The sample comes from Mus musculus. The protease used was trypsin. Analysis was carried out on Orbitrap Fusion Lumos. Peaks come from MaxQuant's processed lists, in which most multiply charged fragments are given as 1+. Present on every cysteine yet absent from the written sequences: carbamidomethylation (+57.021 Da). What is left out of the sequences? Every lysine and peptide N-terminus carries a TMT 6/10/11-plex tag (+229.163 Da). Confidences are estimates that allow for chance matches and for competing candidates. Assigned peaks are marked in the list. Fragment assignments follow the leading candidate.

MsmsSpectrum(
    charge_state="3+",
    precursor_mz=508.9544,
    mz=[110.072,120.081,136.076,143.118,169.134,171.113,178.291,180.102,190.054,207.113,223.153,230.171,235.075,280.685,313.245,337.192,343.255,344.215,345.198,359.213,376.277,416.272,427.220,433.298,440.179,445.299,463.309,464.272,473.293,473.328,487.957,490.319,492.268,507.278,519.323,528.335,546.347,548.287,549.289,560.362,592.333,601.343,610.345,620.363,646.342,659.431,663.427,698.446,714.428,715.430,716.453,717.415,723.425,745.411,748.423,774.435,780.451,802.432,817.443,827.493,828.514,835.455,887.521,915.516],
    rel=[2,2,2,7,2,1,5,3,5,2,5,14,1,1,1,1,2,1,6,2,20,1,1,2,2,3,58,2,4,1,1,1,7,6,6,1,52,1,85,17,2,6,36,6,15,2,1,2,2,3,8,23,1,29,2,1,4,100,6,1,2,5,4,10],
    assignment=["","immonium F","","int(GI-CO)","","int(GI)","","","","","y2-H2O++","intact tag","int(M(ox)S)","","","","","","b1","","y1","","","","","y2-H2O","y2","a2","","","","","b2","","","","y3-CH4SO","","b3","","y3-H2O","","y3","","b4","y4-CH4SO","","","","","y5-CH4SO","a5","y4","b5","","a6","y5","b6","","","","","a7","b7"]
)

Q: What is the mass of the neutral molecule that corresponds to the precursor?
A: 1523.841 Da, the result of (m/z minus 1.00728) times 3.

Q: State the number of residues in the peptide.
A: 10 residues in total.

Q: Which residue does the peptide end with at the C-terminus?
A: Lysine, symbol K.

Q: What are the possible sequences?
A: DFGPVGIM(ox)SK
How sure: secure

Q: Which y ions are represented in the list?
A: y1, y2, y3, y4 and y5.

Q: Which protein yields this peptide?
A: Cytochrome P450 3A11 (Cyp3a11, Q64459), residues 107 to 116.

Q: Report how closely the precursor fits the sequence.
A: Calculated m/z 508.9547 implies an error of -0.6 ppm.